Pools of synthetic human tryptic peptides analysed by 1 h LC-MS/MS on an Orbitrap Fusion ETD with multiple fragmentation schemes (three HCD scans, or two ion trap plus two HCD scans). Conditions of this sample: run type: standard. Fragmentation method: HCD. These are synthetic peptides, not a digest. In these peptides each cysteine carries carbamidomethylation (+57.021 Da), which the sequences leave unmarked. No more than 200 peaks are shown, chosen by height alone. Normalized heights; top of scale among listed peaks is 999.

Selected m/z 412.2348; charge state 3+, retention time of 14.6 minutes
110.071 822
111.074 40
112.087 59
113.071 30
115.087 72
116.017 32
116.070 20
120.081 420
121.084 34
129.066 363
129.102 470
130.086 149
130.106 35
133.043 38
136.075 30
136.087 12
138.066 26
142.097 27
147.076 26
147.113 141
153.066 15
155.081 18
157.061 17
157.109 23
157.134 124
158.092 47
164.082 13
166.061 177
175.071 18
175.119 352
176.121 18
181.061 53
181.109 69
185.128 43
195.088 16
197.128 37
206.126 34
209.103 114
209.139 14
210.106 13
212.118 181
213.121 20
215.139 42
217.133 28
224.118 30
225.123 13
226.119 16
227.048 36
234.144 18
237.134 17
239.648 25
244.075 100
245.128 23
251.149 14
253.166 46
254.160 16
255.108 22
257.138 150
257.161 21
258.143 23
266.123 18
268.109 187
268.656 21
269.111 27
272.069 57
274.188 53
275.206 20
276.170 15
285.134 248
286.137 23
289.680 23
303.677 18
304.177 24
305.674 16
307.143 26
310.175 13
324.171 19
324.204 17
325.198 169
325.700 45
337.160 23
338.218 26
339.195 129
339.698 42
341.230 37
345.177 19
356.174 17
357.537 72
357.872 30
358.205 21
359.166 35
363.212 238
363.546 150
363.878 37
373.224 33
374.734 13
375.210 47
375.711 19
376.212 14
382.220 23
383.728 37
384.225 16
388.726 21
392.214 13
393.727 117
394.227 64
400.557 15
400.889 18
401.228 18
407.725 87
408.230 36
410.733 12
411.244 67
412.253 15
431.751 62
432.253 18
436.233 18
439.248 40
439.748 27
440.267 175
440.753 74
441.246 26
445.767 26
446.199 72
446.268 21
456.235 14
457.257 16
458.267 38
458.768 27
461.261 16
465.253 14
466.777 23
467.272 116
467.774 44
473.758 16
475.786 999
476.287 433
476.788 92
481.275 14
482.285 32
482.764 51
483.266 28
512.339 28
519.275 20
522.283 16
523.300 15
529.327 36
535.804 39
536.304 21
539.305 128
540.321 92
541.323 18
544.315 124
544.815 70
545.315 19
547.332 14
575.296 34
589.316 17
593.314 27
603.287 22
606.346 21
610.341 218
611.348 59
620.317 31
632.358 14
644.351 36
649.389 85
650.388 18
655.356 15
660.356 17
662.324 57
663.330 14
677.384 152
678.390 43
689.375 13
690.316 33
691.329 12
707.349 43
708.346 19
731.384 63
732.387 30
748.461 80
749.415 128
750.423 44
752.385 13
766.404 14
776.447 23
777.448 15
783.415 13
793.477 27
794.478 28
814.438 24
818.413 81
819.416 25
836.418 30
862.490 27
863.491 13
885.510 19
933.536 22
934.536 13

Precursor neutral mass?
1233.683 Da, i.e. (m/z − 1.00728) × 3.

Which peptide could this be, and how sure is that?
FHALRAGAHVR - very high

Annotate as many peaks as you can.
175.12: y1
274.19: y2
206.13: y3++
482.29: y4
539.31: y5
610.34: y6
305.67: y6++
383.73: y7++
440.27: y8++
475.79: y9++
544.32: y10++
363.21: y10+++
285.13: b2
356.17: b3
157.11: y1-H2O
158.09: y1-NH3
257.16: y2-NH3
465.25: y4-NH3
522.28: y5-NH3
593.31: y6-NH3
749.42: y7-NH3
375.21: y7-NH3++
431.75: y8-NH3++
933.54: y9-NH3
467.27: y9-NH3++
535.80: y10-NH3++
304.18: b5-H2O++
257.14: a2
129.07: internal-AG
157.13: internal-AL-CO
181.11: internal-HA-CO
185.13: internal-AL
209.10: internal-HA
209.14: internal-HV-CO
237.13: internal-HV
266.12: internal-GAH
337.16: internal-AGAH
341.23: internal-ALR
110.07: H immonium
112.09: R-NH3 immonium
120.08: F immonium
111.07: H immonium 13C
121.08: F immonium 13C
176.12: y1 13C
210.11: internal-HA 13C
258.14: a2 13C
286.14: b2 13C
363.55: y10+++ 13C
363.88: y10+++ 13C2
375.71: y7-NH3++ 13C
376.21: y7-NH3++ 13C2
432.25: y8-NH3++ 13C
467.77: y9-NH3++ 13C
476.29: y9++ 13C
476.79: y9++ 13C2
536.30: y10-NH3++ 13C
544.82: y10++ 13C
545.32: y10++ 13C2
611.35: y6 13C
750.42: y7-NH3 13C
934.54: y9-NH3 13C